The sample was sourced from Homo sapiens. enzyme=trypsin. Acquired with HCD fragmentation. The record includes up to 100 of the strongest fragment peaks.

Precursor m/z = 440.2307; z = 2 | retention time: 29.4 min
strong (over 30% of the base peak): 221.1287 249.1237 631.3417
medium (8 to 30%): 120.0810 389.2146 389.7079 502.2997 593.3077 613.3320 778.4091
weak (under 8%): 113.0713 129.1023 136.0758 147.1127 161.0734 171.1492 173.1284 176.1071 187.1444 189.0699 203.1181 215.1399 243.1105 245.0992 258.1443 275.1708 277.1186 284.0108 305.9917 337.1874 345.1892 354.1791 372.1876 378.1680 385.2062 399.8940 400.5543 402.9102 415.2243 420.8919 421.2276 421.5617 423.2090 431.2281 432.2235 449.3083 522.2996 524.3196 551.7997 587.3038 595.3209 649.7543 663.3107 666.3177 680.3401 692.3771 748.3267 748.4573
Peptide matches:
1. TFEINQK (confident)
Molecular formula: C39H62N10O13
Calculated monoisotopic mass: 878.4498 Da
Mass error: -3.3 ppm
Cleavages seen: 6 of 6
Observed mass: 878.447 Da
Order taken from the database: none
Peaks accounted for:
m/z 221.13: a2
m/z 631.34: y5
m/z 249.12: b2
m/z 502.30: y4
m/z 389.21: y3
m/z 778.41: y6
m/z 389.71: y6^2
m/z 613.33: y5-H2O
m/z 120.08: immonium F
m/z 378.17: b3
m/z 129.10: y1-H2O
m/z 147.11: y1
m/z 372.19: y3-NH3
m/z 431.23: precursor-H2O^2
m/z 275.17: y2
m/z 277.12: internal FE
m/z 243.11: internal NQ
m/z 258.14: y2-NH3